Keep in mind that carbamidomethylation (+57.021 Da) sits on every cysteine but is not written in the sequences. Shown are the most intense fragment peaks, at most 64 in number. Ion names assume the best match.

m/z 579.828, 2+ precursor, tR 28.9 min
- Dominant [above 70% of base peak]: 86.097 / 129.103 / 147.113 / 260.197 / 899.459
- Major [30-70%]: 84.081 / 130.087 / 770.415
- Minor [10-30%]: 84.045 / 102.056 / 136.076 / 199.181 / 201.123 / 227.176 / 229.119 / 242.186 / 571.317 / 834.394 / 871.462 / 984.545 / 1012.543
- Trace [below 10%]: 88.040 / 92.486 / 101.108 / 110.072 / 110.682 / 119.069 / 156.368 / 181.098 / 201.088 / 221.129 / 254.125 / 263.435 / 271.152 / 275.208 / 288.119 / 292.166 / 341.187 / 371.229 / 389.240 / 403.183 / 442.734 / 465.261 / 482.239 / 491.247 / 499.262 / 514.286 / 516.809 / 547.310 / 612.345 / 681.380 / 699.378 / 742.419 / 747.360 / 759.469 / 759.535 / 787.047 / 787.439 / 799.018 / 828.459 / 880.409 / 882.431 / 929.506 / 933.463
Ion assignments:
ion	m/z
y1 +K	147.113
y2 +L	260.197
y3 +E	389.240
y5 +SA	547.310
y7 +VL	759.469
b2 +NR	271.152
b4 +EV	499.262
b5 +L	612.345
b6 +S	699.378
b7 +A	770.415
b8 +E	899.459
b9 +L	1012.543
y1-H2O	129.103
y1-NH3	130.087
y2-H2O	242.186
y3-H2O	371.229
b2-NH3	254.125
b4-NH3	482.239
b6-H2O^2+	341.187
b8-NH3	882.431
a7	742.419
a8	871.462
a9	984.545
p-NH3^2+	571.317
int AE	201.088
int LS	201.123
int EV	229.119
int SAE	288.119
Imm-E-H2O	84.045
Imm-K-NH3	84.081
Imm-L/I	86.097
Imm-K	101.108
Imm-E	102.056
Peptide call: NREVLSAELK (confident)
Elemental formula: C49H87N15O17
Calculated monoisotopic mass: 1157.6404 Da
Intensity explained: 80%
Backbone bonds with an ion: 8 of 9
Protein: Glutathione S-transferase rho (A0A8P4G7K0)
Protein positions: 114-123
Residues the ladder does not order: N1-R2
Probably mixed in: LLVSGAGASQEK [z=2] - b2 227.176, y4 491.247, y8 747.360, y9 834.394, y10 933.463

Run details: Organism of origin: Dicentrarchus labrax. Sample details: material: liver; time: 85 days of feeding. Digest: trypsin. Acquired on Q Exactive.